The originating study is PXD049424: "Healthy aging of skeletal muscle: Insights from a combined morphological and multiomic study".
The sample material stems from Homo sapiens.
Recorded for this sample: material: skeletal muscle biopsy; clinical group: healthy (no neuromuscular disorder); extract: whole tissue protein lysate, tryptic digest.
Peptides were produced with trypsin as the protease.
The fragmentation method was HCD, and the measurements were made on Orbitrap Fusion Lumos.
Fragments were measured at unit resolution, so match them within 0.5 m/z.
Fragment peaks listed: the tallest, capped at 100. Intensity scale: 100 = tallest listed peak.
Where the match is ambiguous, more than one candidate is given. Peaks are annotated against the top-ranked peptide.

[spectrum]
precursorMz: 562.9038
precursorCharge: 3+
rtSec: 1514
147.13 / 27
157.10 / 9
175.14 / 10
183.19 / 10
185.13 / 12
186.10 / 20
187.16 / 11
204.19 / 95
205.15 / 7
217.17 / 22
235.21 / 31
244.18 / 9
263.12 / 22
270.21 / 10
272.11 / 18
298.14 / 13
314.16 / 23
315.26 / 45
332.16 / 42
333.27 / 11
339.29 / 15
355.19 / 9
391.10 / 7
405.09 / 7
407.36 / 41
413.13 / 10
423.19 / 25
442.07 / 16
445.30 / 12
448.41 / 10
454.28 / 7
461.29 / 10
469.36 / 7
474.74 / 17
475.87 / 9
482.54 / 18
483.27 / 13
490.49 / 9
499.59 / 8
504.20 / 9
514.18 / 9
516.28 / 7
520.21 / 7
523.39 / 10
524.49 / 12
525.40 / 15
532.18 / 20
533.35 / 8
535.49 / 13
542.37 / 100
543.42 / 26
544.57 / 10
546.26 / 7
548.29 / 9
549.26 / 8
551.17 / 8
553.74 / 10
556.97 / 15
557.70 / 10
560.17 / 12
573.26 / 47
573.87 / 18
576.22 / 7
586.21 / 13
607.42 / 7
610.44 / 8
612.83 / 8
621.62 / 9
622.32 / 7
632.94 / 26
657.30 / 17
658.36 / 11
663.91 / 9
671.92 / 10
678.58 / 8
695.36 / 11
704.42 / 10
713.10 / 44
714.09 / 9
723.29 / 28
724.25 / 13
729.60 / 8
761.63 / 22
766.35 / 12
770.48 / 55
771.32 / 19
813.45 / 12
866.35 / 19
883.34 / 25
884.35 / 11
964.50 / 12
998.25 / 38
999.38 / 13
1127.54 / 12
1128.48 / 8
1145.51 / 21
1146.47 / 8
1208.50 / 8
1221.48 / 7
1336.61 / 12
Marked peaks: y1 (147.13) | y2 (204.19) | y3 (332.16) | y4 (445.30) | y5 (542.37) | y6 (657.30) | y7 (813.45) | y7^2 (407.36) | y8 (964.50) | y9 (1127.54) | y10^2 (632.94) | y11^2 (713.10) | y12^2 (770.48) | b2 (263.12) | b3 (423.19) | b4 (560.17) | b5 (723.29) | b8 (1145.51) | b8^2 (573.26) | b10^2 (678.58) | b3-H2O (405.09) | b9-H2O^2 (612.83) | a2 (235.21) | a4 (532.18) | precursor-H2O^3 (556.97) | y5 13C (543.42) | b5 13C (724.25) | y9 13C (1128.48) | b8 13C (1146.47)
Sequence: FDC(+57.02)HYC(+47.98)RDPLQGK, fairly confident
Modified residues: carbamidomethylation on C3 and trioxidation on C6; Formula: C70H103N21O24S2; Calculated monoisotopic mass: 1685.6926 Da; Explained intensity: 48%; Cleavages seen: 12 of 12; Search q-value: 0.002; Source protein: Four and a half LIM domains protein 1 (FHL1, Q13642); Protein positions: 5-17; Organism: Homo sapiens; Order taken from the database: none